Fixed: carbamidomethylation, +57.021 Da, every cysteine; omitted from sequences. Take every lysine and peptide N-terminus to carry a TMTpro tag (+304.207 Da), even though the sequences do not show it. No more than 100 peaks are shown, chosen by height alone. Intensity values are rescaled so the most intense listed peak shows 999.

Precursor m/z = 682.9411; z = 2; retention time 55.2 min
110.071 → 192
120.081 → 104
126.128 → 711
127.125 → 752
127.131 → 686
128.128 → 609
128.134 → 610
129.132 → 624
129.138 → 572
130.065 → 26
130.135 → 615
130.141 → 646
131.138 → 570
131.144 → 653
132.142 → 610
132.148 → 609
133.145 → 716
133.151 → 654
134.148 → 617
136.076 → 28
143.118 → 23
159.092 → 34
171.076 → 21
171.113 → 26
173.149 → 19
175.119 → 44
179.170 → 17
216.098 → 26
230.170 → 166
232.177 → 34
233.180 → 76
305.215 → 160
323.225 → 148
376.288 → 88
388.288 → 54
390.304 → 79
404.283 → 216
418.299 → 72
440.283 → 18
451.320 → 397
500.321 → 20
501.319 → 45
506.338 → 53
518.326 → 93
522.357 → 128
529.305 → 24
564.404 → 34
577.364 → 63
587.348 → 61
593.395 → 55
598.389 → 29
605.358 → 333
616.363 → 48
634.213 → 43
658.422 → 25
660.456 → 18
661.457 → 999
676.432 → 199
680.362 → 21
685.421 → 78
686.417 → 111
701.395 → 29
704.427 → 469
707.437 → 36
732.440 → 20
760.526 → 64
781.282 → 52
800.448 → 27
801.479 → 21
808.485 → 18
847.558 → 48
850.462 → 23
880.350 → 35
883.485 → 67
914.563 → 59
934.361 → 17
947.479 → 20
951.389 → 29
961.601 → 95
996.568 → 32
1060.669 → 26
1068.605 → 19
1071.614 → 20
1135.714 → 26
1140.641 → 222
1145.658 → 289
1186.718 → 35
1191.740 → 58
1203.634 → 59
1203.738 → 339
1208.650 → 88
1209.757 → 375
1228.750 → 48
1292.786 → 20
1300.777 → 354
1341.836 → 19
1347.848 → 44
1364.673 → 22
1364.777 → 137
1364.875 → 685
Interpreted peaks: 451.320 y1 +K, 564.404 y2 +L, 661.457 y3 +P, 760.526 y4 +V, 847.558 y5 +S, 961.601 y6 +N, 404.283 b1 +V, 518.326 b2 +N, 605.358 b3 +S, 704.427 b4 +V, 801.479 b5 +P, 914.563 b6 +L, 587.348 b3-H2O, 686.417 b4-H2O, 376.288 a1, 577.364 a3, 676.432 a4, 1364.875 prec, 305.215 intact tag, 126.128 tag reporter, 127.125 tag reporter, 127.131 tag reporter, 128.128 tag reporter, 128.134 tag reporter, 129.132 tag reporter, 129.138 tag reporter, 130.135 tag reporter, 130.141 tag reporter, 131.138 tag reporter, 131.144 tag reporter, 132.142 tag reporter, 132.148 tag reporter, 133.145 tag reporter, 133.151 tag reporter, 134.148 tag reporter
Peptide call: VNSVPLK
Match confidence: confident
Mass error: -0.6 ppm; Cleavages seen: 6 of 6; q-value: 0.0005; Source protein: TBC domain-containing protein (Tbc1d22b, A6JJV3); Organism: Rattus norvegicus; Precursor neutral mass: 1363.868 Da; Order not shown by the fragments: none

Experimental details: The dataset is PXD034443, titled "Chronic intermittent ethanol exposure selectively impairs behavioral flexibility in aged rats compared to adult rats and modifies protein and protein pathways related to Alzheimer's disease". Origin (species): Rattus norvegicus. enzyme=trypsin. Acquired on Q Exactive HF.